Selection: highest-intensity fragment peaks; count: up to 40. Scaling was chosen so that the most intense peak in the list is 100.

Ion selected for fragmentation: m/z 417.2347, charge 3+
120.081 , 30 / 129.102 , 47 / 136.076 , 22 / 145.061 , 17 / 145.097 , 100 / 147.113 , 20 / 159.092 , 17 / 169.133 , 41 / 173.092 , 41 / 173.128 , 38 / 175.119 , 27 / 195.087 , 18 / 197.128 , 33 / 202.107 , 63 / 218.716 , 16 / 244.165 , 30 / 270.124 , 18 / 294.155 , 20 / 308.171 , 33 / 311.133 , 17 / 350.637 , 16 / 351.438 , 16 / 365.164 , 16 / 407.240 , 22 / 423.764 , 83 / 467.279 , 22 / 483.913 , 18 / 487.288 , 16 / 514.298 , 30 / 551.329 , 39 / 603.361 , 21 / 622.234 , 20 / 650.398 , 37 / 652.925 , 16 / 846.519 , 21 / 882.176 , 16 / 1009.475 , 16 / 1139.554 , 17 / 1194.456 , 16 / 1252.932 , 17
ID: TASGSPVVGHLPK
Match probability: 99%
Modifications: none
Chemical formula: C55H92N16O17
Monoisotopic mass: 1248.6826 Da
Intensity explained: 48%
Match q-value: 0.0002
Protein match: FACT complex subunit (CHLRE_12g540076v5, A0A2K3D701)
Position in protein: 129-141
Order not fixed by the main ion series: T1-A2, S3-G4, P6-V7, G9-L11
What each peak is: 147.113 y1 +K, 244.165 y2 +P, 551.329 y5 +GHL, 650.398 y6 +V, 846.519 y8 +PV, 423.764 y8++, 467.279 y9++ +S, 173.092 b2 +TA, 129.102 y1-H2O, 145.097 a2, 294.155 int VGH, 308.171 int GHL, 407.240 int VGHL, 603.361 int PVVGHL

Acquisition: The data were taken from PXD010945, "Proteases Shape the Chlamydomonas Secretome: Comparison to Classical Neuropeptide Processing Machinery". In terms of species, the sample is from Chlamydomonas reinhardtii. Experimental condition: material: soluble secretome of mating gametes; extract: SDS-PAGE gel slice, tryptic digest. The proteins underwent trypsin digestion. The instrument used was Orbitrap Fusion.